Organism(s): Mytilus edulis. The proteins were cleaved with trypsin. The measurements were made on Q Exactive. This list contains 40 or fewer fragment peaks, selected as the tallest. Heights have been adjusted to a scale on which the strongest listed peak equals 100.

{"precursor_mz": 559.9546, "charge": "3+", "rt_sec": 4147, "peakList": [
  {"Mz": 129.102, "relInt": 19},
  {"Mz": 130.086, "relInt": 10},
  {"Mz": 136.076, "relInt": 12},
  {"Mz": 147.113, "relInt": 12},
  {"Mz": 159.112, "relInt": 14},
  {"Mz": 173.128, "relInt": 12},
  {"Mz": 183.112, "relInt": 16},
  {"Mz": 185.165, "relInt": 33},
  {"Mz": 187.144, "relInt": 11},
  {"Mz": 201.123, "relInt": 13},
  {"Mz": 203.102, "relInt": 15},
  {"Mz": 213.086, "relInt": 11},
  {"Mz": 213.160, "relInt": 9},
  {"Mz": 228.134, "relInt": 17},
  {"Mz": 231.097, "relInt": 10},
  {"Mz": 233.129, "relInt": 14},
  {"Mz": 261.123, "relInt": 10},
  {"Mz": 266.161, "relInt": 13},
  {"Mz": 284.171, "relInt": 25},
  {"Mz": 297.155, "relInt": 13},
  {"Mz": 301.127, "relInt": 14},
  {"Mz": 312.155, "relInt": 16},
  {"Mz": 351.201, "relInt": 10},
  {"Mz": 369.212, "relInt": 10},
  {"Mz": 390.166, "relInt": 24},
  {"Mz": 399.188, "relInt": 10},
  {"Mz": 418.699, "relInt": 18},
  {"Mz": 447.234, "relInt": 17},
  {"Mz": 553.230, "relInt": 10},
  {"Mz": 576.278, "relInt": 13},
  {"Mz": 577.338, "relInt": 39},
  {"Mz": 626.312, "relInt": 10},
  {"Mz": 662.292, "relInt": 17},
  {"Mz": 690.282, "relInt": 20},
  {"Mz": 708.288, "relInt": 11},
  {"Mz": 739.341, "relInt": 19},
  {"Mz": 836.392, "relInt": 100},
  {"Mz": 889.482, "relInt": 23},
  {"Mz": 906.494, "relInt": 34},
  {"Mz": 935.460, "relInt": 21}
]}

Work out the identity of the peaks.
  147.113 y(1) +K
  284.171 y(2) +H
  447.234 y(3) +Y
  576.278 y(4) +E
  739.341 y(5) +Y
  836.392 y(6) +P
  418.699 y(6)++
  935.460 y(7) +V
  228.134 b(2) +LN
  129.102 y(1)-H2O
  130.086 y(1)-NH3
  266.161 y(2)-H2O
  297.155 b(3)-H2O
  626.312 b(6)-H2O
  390.166 PYE internal
  553.230 PYEY internal
  136.076 immonium Y

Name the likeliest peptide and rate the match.
LNSVETVVPYEYHK - firm, 99%

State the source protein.
Transmembrane 9 superfamily member (MEDL_65422, A0A8S3V8G7), residues 38 to 51 (not unique: other genes encoding it, 1).

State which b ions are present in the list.
b2.

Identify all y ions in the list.
y1, y2, y3, y4, y5, y6 and y7.